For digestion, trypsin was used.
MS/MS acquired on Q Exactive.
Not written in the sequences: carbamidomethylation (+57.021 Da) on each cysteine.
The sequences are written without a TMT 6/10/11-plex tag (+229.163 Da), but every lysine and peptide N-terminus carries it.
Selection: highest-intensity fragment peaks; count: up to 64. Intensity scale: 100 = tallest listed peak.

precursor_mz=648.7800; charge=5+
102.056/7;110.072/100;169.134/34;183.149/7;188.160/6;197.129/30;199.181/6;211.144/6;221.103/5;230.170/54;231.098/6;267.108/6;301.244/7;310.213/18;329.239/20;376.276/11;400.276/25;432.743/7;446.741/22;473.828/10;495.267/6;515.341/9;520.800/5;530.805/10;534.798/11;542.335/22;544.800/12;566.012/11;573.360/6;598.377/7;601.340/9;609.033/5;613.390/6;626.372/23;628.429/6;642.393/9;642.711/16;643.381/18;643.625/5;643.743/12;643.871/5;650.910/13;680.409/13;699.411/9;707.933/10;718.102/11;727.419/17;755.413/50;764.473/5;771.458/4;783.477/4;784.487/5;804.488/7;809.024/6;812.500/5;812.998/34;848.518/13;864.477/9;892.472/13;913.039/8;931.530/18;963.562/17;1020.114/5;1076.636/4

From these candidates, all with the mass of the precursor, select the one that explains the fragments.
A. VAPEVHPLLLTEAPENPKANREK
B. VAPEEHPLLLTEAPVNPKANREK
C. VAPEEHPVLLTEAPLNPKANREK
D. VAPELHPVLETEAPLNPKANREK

The answer is C. Looking at matched b and y ions, we get 6 for A, 11 for B, 25 for C and 15 for D.

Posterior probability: 99%
Ions assigned: 110.072 = imm(H), 230.170 = tag ion, 755.413 = b5, 169.134 = internal PV-CO, 812.998 = y10(2+), 197.129 = internal PV, 400.276 = b2, 626.372 = b4, 446.741 = b6(2+), 542.335 = y10(3+), 329.239 = b1, 310.213 = internal PVL, 727.419 = a5, 963.562 = y13(2+), 642.711 = y13(3+), 848.518 = y11(2+), 650.910 = y7(2+), 892.472 = b6, 680.409 = y14(3+), 544.800 = b8(2+), 376.276 = y1, 566.012 = y11(3+), 718.102 = y15(3+), 707.933 = y8(2+), 642.393 = y7-NH3(2+), 864.477 = a6, 601.340 = b9(2+), 913.039 = y12(2+), 183.149 = internal PL-CO, 804.488 = y10-NH3(2+), 301.244 = a1, 102.056 = imm(E), 598.377 = a4, 495.267 = b7(2+), 267.108 = internal EH, 231.098 = internal TE, 211.144 = internal PL, 764.473 = y9(2+), 1020.114 = y14(2+), 609.033 = y12(3+), 783.477 = y17(3+)